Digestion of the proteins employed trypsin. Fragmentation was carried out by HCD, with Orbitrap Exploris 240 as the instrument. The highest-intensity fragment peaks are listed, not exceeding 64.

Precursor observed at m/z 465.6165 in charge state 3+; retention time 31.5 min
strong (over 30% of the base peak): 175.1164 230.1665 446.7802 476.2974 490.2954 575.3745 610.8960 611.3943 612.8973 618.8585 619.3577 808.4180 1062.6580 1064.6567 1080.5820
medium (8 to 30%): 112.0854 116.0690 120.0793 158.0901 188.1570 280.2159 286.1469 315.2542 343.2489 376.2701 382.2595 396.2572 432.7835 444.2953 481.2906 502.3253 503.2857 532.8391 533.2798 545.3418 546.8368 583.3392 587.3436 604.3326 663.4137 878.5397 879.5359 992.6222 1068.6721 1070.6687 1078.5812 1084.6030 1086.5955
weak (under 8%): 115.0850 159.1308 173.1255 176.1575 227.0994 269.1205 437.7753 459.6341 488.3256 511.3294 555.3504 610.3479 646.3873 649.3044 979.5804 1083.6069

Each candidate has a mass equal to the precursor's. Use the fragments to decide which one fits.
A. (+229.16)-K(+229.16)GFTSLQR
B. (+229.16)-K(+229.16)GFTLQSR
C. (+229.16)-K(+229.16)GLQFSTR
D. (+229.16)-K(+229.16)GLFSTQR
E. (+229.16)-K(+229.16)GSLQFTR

Chosen: A ((+229.16)-K(+229.16)GFTSLQR). Matched b and y ions per candidate: 9 for A, 6 for B, 2 for C, 3 for D and 2 for E.

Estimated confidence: 0.99
What each peak is: 175.1164 (y1), 503.2857 (y4), 604.3326 (y5), 808.4180 (y7), 396.2572 (b3^2), 446.7802 (b4^2), 979.5804 (b5), 490.2954 (b5^2), 546.8368 (b6^2), 158.0901 (y1-17), 286.1469 (y2-17), 437.7753 (b4-18^2), 481.2906 (b5-18^2), 112.0854 (R-17 immonium), 120.0793 (F immonium), 230.1665 (whole tag)